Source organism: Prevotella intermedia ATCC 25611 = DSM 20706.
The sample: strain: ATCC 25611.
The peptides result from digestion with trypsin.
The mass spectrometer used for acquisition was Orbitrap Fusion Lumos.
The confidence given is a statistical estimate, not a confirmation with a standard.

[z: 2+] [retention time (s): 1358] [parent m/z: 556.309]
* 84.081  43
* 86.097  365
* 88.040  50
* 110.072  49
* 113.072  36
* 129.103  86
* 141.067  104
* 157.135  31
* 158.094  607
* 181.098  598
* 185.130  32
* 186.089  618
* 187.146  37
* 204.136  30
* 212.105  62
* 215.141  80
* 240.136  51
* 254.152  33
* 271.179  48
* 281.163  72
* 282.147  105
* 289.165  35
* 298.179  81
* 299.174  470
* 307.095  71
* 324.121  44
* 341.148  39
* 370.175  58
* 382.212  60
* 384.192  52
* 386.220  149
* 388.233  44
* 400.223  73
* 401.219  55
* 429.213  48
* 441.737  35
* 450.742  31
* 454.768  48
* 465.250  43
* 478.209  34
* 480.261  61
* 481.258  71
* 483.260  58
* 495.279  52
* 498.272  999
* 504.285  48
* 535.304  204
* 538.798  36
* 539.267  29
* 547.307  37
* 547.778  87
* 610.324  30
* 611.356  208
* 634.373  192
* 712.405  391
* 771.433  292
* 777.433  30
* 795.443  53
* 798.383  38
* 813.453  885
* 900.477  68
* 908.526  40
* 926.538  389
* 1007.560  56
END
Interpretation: GGAIPELGEIR - low, 60%
Precursor neutral mass: 1110.603 Da
Matched peaks: {"813.45": "y7", "926.54": "y8", "186.09": "b3", "299.17": "b4", "271.18": "y2-NH3", "400.22": "y3-NH3", "795.44": "y7-H2O", "908.53": "y8-H2O", "454.77": "y8-H2O 2+", "281.16": "b4-H2O", "158.09": "a3", "547.31": "precursor-H2O 2+", "157.14": "int AI-CO", "185.13": "int AI", "86.10": "imm. L/I"}